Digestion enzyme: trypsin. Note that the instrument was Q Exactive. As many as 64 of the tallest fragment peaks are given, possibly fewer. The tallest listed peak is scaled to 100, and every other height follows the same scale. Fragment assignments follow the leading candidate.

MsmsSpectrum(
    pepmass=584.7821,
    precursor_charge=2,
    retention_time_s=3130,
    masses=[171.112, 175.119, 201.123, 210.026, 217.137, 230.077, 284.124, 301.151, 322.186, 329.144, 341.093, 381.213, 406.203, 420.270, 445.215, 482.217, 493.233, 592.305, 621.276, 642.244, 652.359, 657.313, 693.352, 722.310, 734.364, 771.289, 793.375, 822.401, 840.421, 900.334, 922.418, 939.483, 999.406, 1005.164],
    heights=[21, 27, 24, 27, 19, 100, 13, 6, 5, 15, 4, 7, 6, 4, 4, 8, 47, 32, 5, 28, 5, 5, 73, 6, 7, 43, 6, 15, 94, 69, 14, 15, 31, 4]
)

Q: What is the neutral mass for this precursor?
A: 1167.550 Da = 2 × (m/z − 1.00728).

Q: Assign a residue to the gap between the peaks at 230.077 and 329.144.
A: The step is 99.067; valine (V) has residue mass 99.068 and matches it.

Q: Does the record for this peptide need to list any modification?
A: No modifications to list.

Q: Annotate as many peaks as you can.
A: 175.119 y1; 406.203 y4; 493.233 y5; 592.305 y6; 693.352 y7; 840.421 y8; 939.483 y9; 230.077 b2; 329.144 b3; 822.401 y8-H2O; 301.151 a3; 201.123 internal TV

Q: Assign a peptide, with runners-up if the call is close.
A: DNVFTVSSGSR (prob. 99%)
Probably mixed in: GIVEEC[+57.0215]C[+57.0215]FR, 2+, precursor 585.26. Ions: 171.112 b2; 322.186 y2; 482.217 y3; 642.244 y4; 771.289 y5; 900.334 y6; 999.406 y7